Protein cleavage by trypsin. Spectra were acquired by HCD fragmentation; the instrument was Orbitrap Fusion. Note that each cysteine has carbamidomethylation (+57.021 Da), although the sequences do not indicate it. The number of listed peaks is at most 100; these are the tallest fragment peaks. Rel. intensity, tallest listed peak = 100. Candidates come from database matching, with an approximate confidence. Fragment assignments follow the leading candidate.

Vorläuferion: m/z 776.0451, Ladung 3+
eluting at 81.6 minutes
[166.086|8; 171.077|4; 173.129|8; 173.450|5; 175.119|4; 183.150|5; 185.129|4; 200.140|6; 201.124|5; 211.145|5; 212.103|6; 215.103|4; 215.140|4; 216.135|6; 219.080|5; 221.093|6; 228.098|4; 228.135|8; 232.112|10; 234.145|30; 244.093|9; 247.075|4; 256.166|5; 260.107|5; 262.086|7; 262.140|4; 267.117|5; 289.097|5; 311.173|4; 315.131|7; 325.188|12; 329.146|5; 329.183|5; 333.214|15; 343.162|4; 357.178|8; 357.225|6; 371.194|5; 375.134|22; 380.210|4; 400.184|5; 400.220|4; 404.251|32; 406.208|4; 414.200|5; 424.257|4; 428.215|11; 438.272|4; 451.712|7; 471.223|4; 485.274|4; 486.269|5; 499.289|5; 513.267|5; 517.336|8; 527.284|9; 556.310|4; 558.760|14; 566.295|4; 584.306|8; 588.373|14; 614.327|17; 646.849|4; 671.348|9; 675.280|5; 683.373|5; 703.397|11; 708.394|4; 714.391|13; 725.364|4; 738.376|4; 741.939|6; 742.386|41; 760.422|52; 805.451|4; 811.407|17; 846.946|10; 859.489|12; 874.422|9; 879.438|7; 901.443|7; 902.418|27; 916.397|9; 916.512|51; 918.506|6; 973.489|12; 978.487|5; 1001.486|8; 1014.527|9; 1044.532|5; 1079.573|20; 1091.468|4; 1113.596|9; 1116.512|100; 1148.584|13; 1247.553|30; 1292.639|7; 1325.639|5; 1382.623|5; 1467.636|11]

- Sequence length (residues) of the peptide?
  It has 22 residues.

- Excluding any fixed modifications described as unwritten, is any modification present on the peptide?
  No modifications to list.

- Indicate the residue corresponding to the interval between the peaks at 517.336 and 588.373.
  Observed 71.037, residue mass 71.037, matched to alanine (A).

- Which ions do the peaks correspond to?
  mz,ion
234.15,y2 +SK
333.21,y3 +V
404.25,y4 +A
517.34,y5 +I
588.37,y6 +A
703.40,y7 +D
760.42,y8 +G
859.49,y9 +V
916.51,y10 +G
1079.57,y11 +Y
1325.64,y13 +DM
201.12,b2 +SL
357.23,b3 +R
486.27,b4 +E
614.33,b5 +Q
671.35,b6 +G
742.39,b7 +A
902.42,b8 +C
451.71,b8²⁺
1001.49,b9 +V
1116.51,b10 +D
558.76,b10²⁺
1247.55,b11 +M
1467.64,b13 +YG
216.14,y2-H2O
725.36,b7-NH3
173.13,a2
714.39,a7
874.42,a8
973.49,a9
185.13,AI internal
215.10,VD internal
219.08,DM-CO internal
221.09,YG internal
232.11,CV-CO internal
244.09,GDA internal
247.08,DM internal
256.17,AIA internal
260.11,CV internal
289.10,GAC internal
315.13,EQG internal
329.15,GVGD internal
343.16,VGDA internal
357.18,GDAI internal
371.19,DAIA internal
375.13,CVD internal

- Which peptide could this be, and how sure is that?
  SLREQGACVDMYGVGDAIAVSK
Assignment confidence: 0.99
Not ruled out: none found

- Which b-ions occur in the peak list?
  b2, b3, b4, b5, b6, b7, b8, b9, b10, b11 and b13.

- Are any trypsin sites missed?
  1 found, after R3.